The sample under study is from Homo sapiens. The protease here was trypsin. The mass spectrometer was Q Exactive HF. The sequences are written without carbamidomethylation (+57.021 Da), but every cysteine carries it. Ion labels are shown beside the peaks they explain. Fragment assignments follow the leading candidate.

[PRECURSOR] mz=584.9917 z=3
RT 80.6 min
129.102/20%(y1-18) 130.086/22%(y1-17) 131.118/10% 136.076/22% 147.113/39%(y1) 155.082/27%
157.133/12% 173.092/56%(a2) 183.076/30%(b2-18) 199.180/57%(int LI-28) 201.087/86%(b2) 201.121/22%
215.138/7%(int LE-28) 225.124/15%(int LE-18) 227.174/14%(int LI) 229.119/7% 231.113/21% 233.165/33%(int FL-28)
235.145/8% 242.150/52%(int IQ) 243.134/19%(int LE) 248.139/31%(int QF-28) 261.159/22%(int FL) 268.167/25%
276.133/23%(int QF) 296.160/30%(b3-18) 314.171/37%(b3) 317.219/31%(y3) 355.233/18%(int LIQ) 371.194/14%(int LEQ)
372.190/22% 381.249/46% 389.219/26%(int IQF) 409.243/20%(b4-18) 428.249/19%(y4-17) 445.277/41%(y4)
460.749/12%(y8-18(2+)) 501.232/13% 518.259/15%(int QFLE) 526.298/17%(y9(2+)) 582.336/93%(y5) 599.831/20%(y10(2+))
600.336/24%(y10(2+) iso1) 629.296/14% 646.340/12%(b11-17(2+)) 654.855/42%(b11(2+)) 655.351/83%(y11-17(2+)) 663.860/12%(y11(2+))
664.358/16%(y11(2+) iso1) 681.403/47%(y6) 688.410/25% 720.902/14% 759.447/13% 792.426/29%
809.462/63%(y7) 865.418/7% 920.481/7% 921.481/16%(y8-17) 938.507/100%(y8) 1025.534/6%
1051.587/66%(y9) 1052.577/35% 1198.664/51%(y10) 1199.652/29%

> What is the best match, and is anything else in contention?
EALIQFLEQVHQGIK
ID confidence: firm, 99%
Not ruled out: -

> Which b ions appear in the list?
b2, b3 and b11.

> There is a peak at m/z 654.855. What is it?
m/z 654.855 corresponds to b11(2+), i.e. the first 11 residues (EALIQFLEQVH), charge 2+.

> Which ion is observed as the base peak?
The signal at m/z 938.507 corresponds to y8, namely the last 8 residues (EQVHQGIK), charge 1+.